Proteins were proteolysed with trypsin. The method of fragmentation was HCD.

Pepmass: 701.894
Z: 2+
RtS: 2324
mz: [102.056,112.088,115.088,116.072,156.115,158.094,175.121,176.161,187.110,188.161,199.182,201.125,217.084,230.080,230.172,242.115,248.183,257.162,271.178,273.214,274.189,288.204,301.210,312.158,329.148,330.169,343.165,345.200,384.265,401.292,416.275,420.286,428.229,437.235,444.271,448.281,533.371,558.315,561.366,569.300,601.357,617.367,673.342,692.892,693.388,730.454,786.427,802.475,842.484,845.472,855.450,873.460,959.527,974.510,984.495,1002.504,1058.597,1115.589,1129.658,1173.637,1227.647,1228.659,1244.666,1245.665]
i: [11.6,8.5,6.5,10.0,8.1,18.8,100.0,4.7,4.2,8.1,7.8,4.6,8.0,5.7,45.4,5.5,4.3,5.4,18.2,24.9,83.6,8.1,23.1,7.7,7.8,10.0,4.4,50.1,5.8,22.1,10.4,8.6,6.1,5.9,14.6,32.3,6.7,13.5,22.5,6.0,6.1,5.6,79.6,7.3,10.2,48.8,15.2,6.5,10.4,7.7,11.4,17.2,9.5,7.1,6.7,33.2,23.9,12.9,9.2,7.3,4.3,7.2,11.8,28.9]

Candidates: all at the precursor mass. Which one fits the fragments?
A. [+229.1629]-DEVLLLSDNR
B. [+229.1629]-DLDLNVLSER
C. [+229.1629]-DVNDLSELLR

Candidate C.

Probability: 0.99
Fragment assignments: y1 175.121, y2 288.204, y3 401.292, y5 617.367, y6 730.454, y8 959.527, y9 1058.597, b1 345.200, b2 444.271, b3 558.315, b4 673.342, b5 786.427, b6 873.460, b7 1002.504, b8 1115.589, y1-NH3 158.094, y2-NH3 271.178, y3-NH3 384.265, b6-H2O 855.450, b7-H2O 984.495, a2 416.275, a7 974.510, precursor-H2O++ 692.892, precursor-NH3++ 693.388, internal LS 201.125, internal SE 217.084, internal ND 230.080, internal LSE-H2O 312.158, internal VND 329.148, internal LSE 330.169, internal NDL 343.165, E immonium 102.056, R-NH3 immonium 112.088, intact tag 230.172